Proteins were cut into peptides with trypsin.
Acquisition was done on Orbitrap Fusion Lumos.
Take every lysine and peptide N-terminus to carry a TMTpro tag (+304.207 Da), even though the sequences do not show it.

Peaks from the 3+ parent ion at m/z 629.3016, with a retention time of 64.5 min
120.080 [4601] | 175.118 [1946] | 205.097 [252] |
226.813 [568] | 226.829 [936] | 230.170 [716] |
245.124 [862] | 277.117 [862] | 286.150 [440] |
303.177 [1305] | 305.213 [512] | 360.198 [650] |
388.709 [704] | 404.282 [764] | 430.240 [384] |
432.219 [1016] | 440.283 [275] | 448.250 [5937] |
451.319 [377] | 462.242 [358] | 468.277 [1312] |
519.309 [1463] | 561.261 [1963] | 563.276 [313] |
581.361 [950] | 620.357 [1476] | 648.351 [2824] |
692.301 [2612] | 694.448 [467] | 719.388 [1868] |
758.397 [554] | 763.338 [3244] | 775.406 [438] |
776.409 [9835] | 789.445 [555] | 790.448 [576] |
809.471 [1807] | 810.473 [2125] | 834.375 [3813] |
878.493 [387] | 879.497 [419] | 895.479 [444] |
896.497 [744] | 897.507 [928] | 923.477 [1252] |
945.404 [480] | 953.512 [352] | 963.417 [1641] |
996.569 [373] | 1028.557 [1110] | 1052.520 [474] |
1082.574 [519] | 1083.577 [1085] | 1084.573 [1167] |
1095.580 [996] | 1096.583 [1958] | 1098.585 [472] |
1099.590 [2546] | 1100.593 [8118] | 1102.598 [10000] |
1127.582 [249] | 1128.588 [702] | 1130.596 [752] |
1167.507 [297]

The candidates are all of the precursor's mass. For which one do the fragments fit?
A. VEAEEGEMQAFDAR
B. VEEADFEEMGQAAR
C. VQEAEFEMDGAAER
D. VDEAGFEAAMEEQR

D = VDEAGFEAAMEEQR.

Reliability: very high
Fragment annotation: imm(F) at 120.080, y1 at 175.118, internal GF at 205.097, internal FE at 277.117, y2-NH3 at 286.150, y2 at 303.177, whole tag at 305.213, b1 at 404.282, y3 at 432.219, b2 at 519.309, y4 at 561.261, a3 at 620.357, b3 at 648.351, y5 at 692.301, b4 at 719.388, b5-H2O at 758.397, y6 at 763.338, b5 at 776.409, y7 at 834.375, a6 at 895.479, b6 at 923.477, y8-H2O at 945.404, y8 at 963.417, b7 at 1052.520, y10 at 1167.507
Apparently also in the isolation window: YLLDSVSR [z=2] - y4 at 448.250, y5 at 563.276, b2 at 581.361, b3 at 694.448, y7 at 789.445, b4 at 809.471, b5 at 896.497